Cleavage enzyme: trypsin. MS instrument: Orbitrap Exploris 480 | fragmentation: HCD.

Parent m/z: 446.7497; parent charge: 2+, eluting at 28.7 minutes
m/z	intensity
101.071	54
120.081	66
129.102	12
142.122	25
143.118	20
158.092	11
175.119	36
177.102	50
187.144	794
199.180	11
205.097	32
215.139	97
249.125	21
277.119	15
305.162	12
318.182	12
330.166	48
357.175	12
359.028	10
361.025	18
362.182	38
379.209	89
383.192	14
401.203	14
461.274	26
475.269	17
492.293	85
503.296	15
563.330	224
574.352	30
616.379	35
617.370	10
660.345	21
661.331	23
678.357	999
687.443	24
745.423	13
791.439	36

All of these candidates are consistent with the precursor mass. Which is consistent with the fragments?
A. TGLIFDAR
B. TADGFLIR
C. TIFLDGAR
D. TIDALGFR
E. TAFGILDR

Answer: D
For the b and y ions, the match counts are 2 for A, 2 for B, 4 for C, 9 for D and 2 for E.

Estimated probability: 0.99
Matched peaks: imm(F) at 120.081 | y1-NH3 at 158.092 | y1 at 175.119 | a2 at 187.144 | b2 at 215.139 | y2-NH3 at 305.162 | b3 at 330.166 | internal-DALG at 357.175 | y3-NH3 at 362.182 | y3 at 379.209 | b4-H2O at 383.192 | b4 at 401.203 | y4-NH3 at 475.269 | y4 at 492.293 | y5 at 563.330 | y6-H2O at 660.345 | y6-NH3 at 661.331 | y6 at 678.357 | y7 at 791.439
Probable second peptide in the scan: GFLISVQK (2+, m/z 446.27): b2 at 205.097 | b3 at 318.182 | y4 at 461.274 | y5 at 574.352 | b6 at 617.370 | y6 at 687.443 | b7 at 745.423